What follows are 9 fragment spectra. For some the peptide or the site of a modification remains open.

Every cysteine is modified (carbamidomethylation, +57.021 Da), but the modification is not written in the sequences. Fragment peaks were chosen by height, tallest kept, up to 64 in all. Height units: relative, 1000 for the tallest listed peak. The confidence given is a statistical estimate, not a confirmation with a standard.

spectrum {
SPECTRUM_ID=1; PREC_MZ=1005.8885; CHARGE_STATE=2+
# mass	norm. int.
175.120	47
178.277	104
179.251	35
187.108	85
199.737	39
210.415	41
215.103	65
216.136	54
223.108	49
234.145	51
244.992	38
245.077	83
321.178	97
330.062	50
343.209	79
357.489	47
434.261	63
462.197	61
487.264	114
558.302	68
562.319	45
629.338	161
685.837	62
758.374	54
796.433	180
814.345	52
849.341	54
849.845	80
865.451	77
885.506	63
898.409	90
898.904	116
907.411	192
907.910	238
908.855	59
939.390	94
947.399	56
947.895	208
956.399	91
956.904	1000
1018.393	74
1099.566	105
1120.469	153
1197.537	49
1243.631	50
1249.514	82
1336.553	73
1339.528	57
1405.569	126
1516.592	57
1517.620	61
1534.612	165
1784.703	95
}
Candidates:
#1 KSYES[Phospho]SEDCSEAAGSPAR | 80%
#2 KSYESS[Phospho]EDCSEAAGSPAR | 20%
The doubt is over which residue is modified.
Ion assignments (best match): 175.120 -> y1+, 216.136 -> b2+, 245.077 -> int. ED, 343.209 -> y3+, 487.264 -> y5+, 558.302 -> y6+, 629.338 -> y7+, 758.374 -> y8+, 849.341 -> y16-H3PO4++, 849.845 -> y16-H3PO4++ isotope, 956.904 -> precursor-H3PO4++, 1120.469 -> y11+, 1249.514 -> y12+, 1336.553 -> y13+, 1405.569 -> y14-H3PO4+, 1534.612 -> y15-H3PO4+, 1784.703 -> y17-H3PO4+

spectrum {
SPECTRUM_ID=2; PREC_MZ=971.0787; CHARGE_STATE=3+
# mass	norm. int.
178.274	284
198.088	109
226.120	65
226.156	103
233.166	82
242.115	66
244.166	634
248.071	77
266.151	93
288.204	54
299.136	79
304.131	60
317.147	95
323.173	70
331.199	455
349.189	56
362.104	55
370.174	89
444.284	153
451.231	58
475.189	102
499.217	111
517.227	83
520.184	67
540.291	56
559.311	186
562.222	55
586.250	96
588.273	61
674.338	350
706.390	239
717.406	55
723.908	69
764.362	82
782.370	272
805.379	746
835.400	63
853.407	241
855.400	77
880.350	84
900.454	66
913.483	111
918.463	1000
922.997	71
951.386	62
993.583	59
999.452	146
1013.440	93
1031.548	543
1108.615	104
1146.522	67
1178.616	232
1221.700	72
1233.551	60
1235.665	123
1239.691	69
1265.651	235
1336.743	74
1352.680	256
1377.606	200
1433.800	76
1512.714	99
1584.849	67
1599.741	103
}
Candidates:
#1 GSATAES[Phospho]PVACSNSCSSFILMDDLSPK | 99%
Ion assignments: 198.088 -> b3-H2O+, 226.156 -> y2-H2O+, 244.166 -> y2+, 248.071 -> int. CS, 299.136 -> b4-H2O+, 317.147 -> b4+, 331.199 -> y3+, 362.104 -> int. MDD, 370.174 -> b5-H2O+, 444.284 -> y4+, 475.189 -> int. LMDD, 499.217 -> b6-H2O+, 517.227 -> b6+, 559.311 -> y5+, 586.250 -> b7-H3PO4+, 674.338 -> y6+, 782.370 -> b9-H3PO4+, 805.379 -> y7+, 853.407 -> b10-H3PO4+, 880.350 -> b9+, 900.454 -> y8-H2O+, 918.463 -> y8+, 951.386 -> b10+, 1013.440 -> b11-H3PO4+, 1031.548 -> y9+, 1178.616 -> y10+, 1265.651 -> y11+, 1352.680 -> y12+, 1512.714 -> y13+, 1599.741 -> y14+

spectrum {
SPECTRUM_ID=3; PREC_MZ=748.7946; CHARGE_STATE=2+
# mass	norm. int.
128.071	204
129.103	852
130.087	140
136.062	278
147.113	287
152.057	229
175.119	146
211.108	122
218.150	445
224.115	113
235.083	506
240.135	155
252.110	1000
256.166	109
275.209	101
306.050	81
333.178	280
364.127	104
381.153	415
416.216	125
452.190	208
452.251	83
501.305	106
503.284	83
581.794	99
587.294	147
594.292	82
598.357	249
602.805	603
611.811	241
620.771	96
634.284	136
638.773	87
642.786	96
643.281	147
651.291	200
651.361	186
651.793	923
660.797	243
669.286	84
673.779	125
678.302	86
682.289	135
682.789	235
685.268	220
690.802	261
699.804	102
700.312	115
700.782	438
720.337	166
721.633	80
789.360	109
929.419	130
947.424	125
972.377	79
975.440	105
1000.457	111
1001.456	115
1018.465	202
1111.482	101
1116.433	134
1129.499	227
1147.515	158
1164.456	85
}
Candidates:
#1 NHEAGTS[Phospho]GCGIDAK | 85%
#2 NHEAGT[Phospho]SGCGIDAK | 10%
The doubt is over which residue is modified.
Ion assignments (best match): 129.103 -> y1-H2O+, 130.087 -> y1-NH3+, 147.113 -> y1+, 218.150 -> y2+, 224.115 -> a2+, 235.083 -> b2-NH3+, 252.110 -> b2+, 333.178 -> y3+, 364.127 -> b3-NH3+, 381.153 -> b3+, 452.190 -> b4+, 503.284 -> y5+, 642.786 -> y13-H3PO4++, 643.281 -> y13-H3PO4++ isotope, 699.804 -> precursor-H3PO4++, 700.312 -> precursor-H3PO4++ isotope, 720.337 -> y7+, 789.360 -> y8-H3PO4+, 947.424 -> y10-H3PO4+, 1018.465 -> y11-H3PO4+, 1116.433 -> y11+, 1147.515 -> y12-H3PO4+

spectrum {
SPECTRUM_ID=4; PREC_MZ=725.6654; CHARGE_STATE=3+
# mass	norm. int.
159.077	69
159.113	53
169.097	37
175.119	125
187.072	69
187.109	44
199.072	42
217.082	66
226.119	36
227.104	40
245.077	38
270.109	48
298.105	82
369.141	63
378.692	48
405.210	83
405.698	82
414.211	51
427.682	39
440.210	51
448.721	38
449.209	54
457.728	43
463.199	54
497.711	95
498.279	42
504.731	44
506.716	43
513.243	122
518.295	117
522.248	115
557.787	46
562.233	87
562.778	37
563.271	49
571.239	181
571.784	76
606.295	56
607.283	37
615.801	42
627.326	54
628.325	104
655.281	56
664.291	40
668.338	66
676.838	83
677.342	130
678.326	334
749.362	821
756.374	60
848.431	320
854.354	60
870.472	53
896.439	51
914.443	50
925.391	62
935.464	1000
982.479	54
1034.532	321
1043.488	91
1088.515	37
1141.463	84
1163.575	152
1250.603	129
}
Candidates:
#1 SRKGS[Phospho]SGNASEVSVACLTER | 55%
#2 SRKGSS[Phospho]GNASEVSVACLTER | 35%
#3 S[Phospho]RKGSSGNASEVSVACLTER | 10%
The doubt is over which residue is modified.
Ion assignments (best match): 159.077 -> int. AS, 159.113 -> int. VS-CO, 169.097 -> int. VS-H2O, 175.119 -> y1+, 187.109 -> int. VS, 199.072 -> int. SE-H2O, 217.082 -> int. SE, 378.692 -> b8-H3PO4++, 405.210 -> y3+, 414.211 -> b9-H3PO4++, 427.682 -> b8++, 457.728 -> b10-H3PO4++, 463.199 -> b9++, 497.711 -> b10-H2O++, 498.279 -> b5-H3PO4+, 506.716 -> b10++, 518.295 -> y4+, 522.248 -> b11-H3PO4++, 562.233 -> b11-H2O++, 571.239 -> b11++, 571.784 -> b12-H3PO4++, 655.281 -> b13-H2O++, 664.291 -> b13++, 678.326 -> y5+, 749.362 -> y6+, 756.374 -> b8-H3PO4+, 848.431 -> y7+, 854.354 -> b8+, 914.443 -> b10-H3PO4+, 925.391 -> b9+, 935.464 -> y8+, 1034.532 -> y9+, 1043.488 -> b11-H3PO4+, 1141.463 -> b11+, 1163.575 -> y10+, 1250.603 -> y11+

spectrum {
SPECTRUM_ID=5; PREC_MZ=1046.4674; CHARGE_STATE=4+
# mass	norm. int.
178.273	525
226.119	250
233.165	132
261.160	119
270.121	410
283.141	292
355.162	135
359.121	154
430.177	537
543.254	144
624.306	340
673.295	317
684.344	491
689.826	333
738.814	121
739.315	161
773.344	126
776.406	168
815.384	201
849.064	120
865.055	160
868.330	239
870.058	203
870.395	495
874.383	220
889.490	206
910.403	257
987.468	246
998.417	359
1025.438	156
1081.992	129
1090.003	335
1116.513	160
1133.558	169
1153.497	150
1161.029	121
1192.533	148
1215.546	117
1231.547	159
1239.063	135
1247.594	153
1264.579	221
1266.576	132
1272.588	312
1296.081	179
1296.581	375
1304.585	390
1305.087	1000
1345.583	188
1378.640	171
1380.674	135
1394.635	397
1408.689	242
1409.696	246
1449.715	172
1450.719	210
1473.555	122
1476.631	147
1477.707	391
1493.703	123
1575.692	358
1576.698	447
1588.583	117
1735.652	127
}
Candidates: none found

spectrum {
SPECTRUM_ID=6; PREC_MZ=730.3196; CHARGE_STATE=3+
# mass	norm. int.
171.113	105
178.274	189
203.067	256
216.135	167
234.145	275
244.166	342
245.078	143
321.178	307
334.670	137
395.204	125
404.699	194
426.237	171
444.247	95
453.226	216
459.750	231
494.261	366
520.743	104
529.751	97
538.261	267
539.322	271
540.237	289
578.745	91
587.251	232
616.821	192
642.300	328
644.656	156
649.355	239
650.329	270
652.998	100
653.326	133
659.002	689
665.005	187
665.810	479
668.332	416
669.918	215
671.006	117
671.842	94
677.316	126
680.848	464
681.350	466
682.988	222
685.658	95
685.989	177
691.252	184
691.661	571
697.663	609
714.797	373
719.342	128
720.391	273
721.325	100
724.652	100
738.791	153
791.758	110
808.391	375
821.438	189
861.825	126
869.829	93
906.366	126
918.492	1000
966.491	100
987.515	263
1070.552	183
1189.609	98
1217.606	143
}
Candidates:
#1 KNCHKS[Phospho]APTS[Phospho]PTATNISSK | 98%
Ion assignments: 216.135 -> y2-H2O+, 234.145 -> y2+, 321.178 -> y3+, 334.670 -> b5++, 404.699 -> b7-H3PO4++, 453.226 -> b8-H3PO4++, 459.750 -> y9++, 494.261 -> y10-H3PO4++, 540.237 -> b4+, 587.251 -> b10-H3PO4++, 642.300 -> y12++, 649.355 -> y6+, 668.332 -> b5+, 697.663 -> precursor-H3PO4+++, 720.391 -> y7+, 724.652 -> precursor-NH3+++, 808.391 -> b7-H3PO4+, 821.438 -> y8+, 906.366 -> b7+, 918.492 -> y9+, 987.515 -> y10-H3PO4+

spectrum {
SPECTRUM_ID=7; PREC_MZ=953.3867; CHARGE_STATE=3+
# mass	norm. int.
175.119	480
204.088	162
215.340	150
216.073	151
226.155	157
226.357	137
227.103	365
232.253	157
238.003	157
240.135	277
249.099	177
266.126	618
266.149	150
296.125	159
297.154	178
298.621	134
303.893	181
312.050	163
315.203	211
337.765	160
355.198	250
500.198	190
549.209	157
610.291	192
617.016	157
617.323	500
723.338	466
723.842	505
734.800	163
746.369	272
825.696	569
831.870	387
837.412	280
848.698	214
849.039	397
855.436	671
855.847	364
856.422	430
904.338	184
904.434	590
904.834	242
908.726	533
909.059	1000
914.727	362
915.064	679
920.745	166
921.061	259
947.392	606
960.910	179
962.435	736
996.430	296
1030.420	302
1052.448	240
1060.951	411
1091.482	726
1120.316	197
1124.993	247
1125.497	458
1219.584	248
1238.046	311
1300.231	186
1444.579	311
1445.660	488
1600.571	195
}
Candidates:
#1 ESS[Phospho]PEKEAEEGCPEKESEEGCPKR | 75%
#2 ES[Phospho]SPEKEAEEGCPEKESEEGCPKR | 25%
The doubt is over which residue is modified.
Ion assignments (best match): 175.119 -> y1+, 355.198 -> int. PEK, 610.291 -> y10++, 617.323 -> y5+, 723.338 -> y12++, 723.842 -> y12++ isotope, 746.369 -> y6+, 825.696 -> y21+++, 831.870 -> y14++, 920.745 -> precursor-H3PO4+++, 947.392 -> precursor-H2O+++, 960.910 -> y16++, 962.435 -> y8+, 996.430 -> y17++, 1052.448 -> y18-NH3++, 1060.951 -> y18++, 1091.482 -> y9+, 1124.993 -> y19++, 1125.497 -> y19++ isotope, 1219.584 -> y10+, 1238.046 -> y21++, 1445.660 -> y12+

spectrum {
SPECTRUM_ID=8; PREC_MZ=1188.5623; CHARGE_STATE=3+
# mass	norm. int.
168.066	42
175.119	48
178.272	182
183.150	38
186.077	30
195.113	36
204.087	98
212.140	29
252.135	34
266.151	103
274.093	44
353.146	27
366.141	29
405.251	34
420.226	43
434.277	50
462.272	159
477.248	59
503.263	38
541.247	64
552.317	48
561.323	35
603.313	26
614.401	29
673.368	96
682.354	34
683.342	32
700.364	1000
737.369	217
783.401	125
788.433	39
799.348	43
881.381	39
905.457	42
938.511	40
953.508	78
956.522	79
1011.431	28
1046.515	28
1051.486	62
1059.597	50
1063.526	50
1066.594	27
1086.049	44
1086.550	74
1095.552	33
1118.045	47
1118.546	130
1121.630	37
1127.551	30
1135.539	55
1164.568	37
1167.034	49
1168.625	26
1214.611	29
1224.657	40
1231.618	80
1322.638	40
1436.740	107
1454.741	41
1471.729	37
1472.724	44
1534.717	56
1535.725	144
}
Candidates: no confident match

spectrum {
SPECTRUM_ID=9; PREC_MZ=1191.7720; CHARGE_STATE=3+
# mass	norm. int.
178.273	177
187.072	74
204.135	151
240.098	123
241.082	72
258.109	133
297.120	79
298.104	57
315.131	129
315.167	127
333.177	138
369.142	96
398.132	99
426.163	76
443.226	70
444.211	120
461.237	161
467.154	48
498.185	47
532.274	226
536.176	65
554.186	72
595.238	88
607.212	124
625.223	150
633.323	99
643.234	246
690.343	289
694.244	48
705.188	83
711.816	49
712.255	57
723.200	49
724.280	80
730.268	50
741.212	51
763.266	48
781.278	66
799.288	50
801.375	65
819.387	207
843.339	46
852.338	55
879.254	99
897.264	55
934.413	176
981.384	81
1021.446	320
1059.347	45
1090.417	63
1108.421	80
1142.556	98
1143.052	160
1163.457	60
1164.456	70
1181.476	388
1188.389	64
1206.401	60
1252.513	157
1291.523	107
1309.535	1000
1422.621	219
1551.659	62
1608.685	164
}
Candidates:
#1 EGGGDS[Phospho]SASS[Phospho]PTEEEQEQGEIGACSDEGTAQEGK | 60%
#2 EGGGDSS[Phospho]ASS[Phospho]PTEEEQEQGEIGACSDEGTAQEGK | 30%
The doubt is over which residue is modified.
Ion assignments (best match): 187.072 -> b2+, 204.135 -> y2+, 240.098 -> int. EQ-H2O, 258.109 -> int. EQ, 297.120 -> int. EQG-H2O, 315.131 -> int. EQG, 315.167 -> y3-H2O+, 333.177 -> y3+, 398.132 -> b5-H2O+, 443.226 -> y4-H2O+, 444.211 -> y4-NH3+, 461.237 -> y4+, 532.274 -> y5+, 633.323 -> y6+, 643.234 -> b8-H3PO4+, 690.343 -> y7+, 711.816 -> y14++, 723.200 -> b8-H2O+, 730.268 -> b9-H3PO4+, 741.212 -> b8+, 801.375 -> y8-H2O+, 819.387 -> y8+, 897.264 -> b10-H3PO4+, 934.413 -> y9+, 1021.446 -> y10+, 1163.457 -> y11-H2O+, 1164.456 -> y11-NH3+, 1181.476 -> y11+, 1252.513 -> y12+, 1291.523 -> y13-H2O+, 1309.535 -> y13+, 1422.621 -> y14+, 1551.659 -> y15+, 1608.685 -> y16+

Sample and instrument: The study covers Saccharomyces cerevisiae and Homo sapiens. Instrument used: Orbitrap Fusion Lumos.